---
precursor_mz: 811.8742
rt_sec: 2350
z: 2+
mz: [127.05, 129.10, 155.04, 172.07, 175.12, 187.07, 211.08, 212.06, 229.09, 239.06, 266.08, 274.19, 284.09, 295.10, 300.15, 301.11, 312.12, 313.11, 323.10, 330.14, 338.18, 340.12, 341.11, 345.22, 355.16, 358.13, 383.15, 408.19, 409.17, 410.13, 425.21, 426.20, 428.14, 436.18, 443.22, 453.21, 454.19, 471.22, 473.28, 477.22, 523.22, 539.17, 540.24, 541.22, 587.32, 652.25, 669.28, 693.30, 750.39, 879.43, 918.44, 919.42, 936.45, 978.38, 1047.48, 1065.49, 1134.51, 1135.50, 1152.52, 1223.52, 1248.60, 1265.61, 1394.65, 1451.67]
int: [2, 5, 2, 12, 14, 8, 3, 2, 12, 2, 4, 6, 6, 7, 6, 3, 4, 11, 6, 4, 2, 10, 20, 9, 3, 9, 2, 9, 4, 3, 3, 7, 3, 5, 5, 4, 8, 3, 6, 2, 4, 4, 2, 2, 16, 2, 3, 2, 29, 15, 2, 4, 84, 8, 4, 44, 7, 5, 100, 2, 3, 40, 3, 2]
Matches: {"GNGELSEGEYNQAVR": "99%"}
Modified residues: none; Formula: C66H103N21O27; Theoretical neutral mass: 1621.7332 Da; Matched intensity: 81%; Backbone bonds with an ion: 13 of 14; Source protein: Ubiquinol--cytochrome c reductase, cytochrome c1 (VC_0575, Q9KUE6); Position in protein: 184-198; Protein's organism: Vibrio cholerae; Order not shown by the fragments: G1-N2
Fragment assignments:
ion	m/z
y1 +R	175.12
y2 +V	274.19
y3 +A	345.22
y4 +Q	473.28
y5 +N	587.32
y6 +Y	750.39
y7 +E	879.43
y8 +G	936.45
y9 +E	1065.49
y10 +S	1152.52
y11 +L	1265.61
y12 +E	1394.65
y13 +G	1451.67
b2 +GN	172.07
b3 +G	229.09
b4 +E	358.13
b5 +L	471.22
y8-H2O	918.44
y8-NH3	919.42
y9-H2O	1047.48
y10-H2O	1134.51
y10-NH3	1135.50
b2-NH3	155.04
b3-H2O	211.08
b3-NH3	212.06
b4-H2O	340.12
b4-NH3	341.11
b5-H2O	453.21
b5-NH3	454.19
b6-H2O	540.24
b6-NH3	541.22
b7-H2O	669.28
a4	330.14
a5	443.22
int(GE)	187.07
int(GEL)	300.15
int(NGE)	301.11

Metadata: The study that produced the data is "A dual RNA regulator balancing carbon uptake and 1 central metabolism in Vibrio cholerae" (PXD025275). The biological material was derived from Vibrio cholerae O1 biovar El Tor str. N16961. Conditions of this sample: material: cell lysate immunoprecipitate; genotype: wild type with SPA-tagged vcdP over-expression plasmid; treatment: anti-FLAG pull-down; medium: LB; time: mid-log phase. Peptides were generated by digestion with trypsin. Recorded with HCD fragmentation (instrument: Q Exactive Plus).